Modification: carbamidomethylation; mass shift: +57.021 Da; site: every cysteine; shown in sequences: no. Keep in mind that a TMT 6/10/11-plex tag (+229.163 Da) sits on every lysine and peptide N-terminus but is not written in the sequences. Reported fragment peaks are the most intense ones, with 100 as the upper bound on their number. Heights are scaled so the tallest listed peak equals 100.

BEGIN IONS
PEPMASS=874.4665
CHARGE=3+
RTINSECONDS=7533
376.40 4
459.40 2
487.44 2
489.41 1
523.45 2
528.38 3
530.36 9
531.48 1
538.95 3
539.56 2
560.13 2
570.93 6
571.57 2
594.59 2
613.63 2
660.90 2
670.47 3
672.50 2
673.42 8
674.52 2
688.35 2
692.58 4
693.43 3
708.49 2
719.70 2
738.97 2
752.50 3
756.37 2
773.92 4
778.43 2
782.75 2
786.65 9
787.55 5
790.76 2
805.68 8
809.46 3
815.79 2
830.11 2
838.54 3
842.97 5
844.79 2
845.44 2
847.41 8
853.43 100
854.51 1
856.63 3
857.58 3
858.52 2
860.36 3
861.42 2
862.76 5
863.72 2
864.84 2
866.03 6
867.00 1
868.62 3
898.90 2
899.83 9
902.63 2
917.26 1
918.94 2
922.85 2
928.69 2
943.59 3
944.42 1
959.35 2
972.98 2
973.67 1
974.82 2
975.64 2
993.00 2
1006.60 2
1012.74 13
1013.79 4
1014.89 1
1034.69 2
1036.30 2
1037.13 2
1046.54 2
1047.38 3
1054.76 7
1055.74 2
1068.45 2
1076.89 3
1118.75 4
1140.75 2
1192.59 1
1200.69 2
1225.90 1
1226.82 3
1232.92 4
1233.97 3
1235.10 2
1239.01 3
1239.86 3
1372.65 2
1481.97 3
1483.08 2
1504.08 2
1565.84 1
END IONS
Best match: SGLGELILPENEPGSSIM(+15.99)PGK and a sodium ion in place of a proton (+21.982 Da), position not fixed by the fragments
Conf.: toss-up
Other contenders: SGLGELILPENEP(+15.99)GSSIMPGK, carrying a sodium ion in place of a proton (+21.982 Da) at an undetermined site (long shot)
Precursor neutral mass: 2620.378 Da
Peak assignments for the first candidate: y1 376.40, y3 530.36, y3 iso1 531.48, b5 673.42, b5 iso1 674.52, y11²⁺ 692.58, b12²⁺ 752.50, b6 786.65, b6 iso1 787.55, y5 790.76, y13²⁺ 805.68, b7 899.83, b8 1012.74, b8 iso1 1013.79, y9 1118.75, b10 1239.01, b12 1504.08

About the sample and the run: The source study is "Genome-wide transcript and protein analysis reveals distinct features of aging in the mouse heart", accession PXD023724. The sample was sourced from Mus musculus. The sample: strain: Diversity Outbred; material: heart; mixed in run: 10 mice of ages 6, 12 and 18 months, both sexes. The protease here was trypsin. For these measurements the instrument was Orbitrap Fusion and fragmentation was done by CID. Low-resolution MS/MS; allow 0.5 m/z on fragment masses.